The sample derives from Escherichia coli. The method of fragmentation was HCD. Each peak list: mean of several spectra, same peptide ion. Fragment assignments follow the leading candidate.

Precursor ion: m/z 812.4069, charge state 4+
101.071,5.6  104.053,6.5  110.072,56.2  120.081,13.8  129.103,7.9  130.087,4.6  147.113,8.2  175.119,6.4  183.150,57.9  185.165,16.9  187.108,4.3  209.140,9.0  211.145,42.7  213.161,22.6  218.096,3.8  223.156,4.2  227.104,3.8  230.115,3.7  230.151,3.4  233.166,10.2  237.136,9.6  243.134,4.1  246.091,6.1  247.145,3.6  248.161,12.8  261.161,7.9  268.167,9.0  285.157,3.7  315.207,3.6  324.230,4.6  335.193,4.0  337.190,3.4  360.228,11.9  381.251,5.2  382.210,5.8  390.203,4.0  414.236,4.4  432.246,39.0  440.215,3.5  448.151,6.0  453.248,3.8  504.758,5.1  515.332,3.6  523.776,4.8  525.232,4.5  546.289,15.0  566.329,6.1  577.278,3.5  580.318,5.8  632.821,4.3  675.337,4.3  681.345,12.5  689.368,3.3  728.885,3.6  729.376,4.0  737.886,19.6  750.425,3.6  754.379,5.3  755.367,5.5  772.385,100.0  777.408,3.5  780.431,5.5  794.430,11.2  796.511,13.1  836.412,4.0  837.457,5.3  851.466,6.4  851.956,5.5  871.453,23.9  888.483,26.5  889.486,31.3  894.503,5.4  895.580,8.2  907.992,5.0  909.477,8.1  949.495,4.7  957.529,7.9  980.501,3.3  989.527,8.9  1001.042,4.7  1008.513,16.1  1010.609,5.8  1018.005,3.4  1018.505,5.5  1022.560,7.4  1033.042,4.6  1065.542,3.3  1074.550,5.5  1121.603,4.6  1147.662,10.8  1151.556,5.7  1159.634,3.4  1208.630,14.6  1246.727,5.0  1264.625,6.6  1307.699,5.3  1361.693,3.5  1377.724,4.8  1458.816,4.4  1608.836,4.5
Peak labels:
147.11 → y1
248.16 → y2
335.19 → y3
432.25 → y4
546.29 → y5
675.34 → y6
772.39 → y7
871.45 → y8
1008.51 → y9
504.76 → y9++
1121.60 → y10
1208.63 → y11
1307.70 → y12
1608.84 → y15
836.41 → b8
949.50 → b9
1151.56 → b11
1264.63 → b12
632.82 → b12++
1377.72 → b13
689.37 → b13++
129.10 → y1-H2O
130.09 → y1-NH3
230.15 → y2-H2O
414.24 → y4-H2O
754.38 → y7-H2O
755.37 → y7-NH3
681.35 → b7-H2O
1018.51 → b10-H2O
187.11 → int VS
209.14 → int HV-CO
227.10 → int PE
230.12 → int TQ
237.14 → int HV
440.22 → int VPEN
525.23 → int PENPS
101.07 → Q immonium
104.05 → M immonium
110.07 → H immonium
Top hit: GNATQVQHLSDLLNM(ox)SDVVSLHVPENPSTK (confidence 0.99)
Elemental formula: C137H224N40O49S; Theoretical neutral mass: 3245.5987 Da; Matched intensity: 46%; Bonds covered: 18 of 29; Organism: Escherichia coli; Order not fixed by the main ion series: G1-H8, S10-D11, N14-M15, S16-V18